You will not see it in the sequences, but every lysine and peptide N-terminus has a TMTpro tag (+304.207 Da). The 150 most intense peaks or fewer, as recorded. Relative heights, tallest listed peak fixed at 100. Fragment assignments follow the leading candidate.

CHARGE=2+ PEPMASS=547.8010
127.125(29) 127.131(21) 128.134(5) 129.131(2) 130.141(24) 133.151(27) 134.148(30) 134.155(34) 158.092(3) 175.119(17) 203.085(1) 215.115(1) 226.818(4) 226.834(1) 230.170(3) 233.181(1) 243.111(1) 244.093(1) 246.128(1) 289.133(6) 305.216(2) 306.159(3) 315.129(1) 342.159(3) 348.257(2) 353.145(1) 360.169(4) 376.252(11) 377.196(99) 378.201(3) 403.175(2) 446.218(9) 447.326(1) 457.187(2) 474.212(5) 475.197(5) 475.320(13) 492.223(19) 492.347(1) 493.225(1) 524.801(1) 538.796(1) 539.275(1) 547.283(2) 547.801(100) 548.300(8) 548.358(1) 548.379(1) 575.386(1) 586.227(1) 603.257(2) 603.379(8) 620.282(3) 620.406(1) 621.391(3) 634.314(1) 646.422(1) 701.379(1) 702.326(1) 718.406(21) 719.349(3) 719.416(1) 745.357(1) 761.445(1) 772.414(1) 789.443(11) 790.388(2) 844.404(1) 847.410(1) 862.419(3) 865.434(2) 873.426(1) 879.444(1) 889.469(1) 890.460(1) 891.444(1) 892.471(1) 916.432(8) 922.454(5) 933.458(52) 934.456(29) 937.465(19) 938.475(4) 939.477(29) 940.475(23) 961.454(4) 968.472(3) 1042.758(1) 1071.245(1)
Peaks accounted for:
175.119  y1 +R
306.159  y2 +M
377.196  y3 +A
492.223  y4 +N(+0.98)
620.282  y5 +Q
719.349  y6 +V
376.252  b1 +A
475.320  b2 +V
603.379  b3 +Q
718.406  b4 +N(+0.98)
789.443  b5 +A
158.092  y1-NH3
289.133  y2-NH3
360.169  y3-NH3
474.212  y4-H2O
475.197  y4-NH3
603.257  y5-NH3
702.326  y6-NH3
701.379  b4-NH3
772.414  b5-NH3
348.257  a1
447.326  a2
575.386  a3
761.445  a5
538.796  precursor-H2O++
547.801  precursor++
203.085  internal-AM
244.093  internal-QN(+0.98)
315.129  internal-QN(+0.98)A
305.216  cleaved tag
127.125  reporter
127.131  reporter
128.134  reporter
129.131  reporter
130.141  reporter
133.151  reporter
134.148  reporter
134.155  reporter
378.201  y3 isotope
493.225  y4 isotope
548.300  precursor++ isotope
Sequence: AVQN(+0.98)AMR
Posterior probability: 99%
Alternatives: n/a
Molecular formula: C39[13C]7H80N12[15N]2O14S | Calculated mass: 1093.5875 Da | Explained intensity: 70% | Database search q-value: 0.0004 | Order not fixed by the main ion series: none

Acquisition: Protein cleavage by trypsin. The experiment used Orbitrap Fusion Lumos as its mass spectrometer.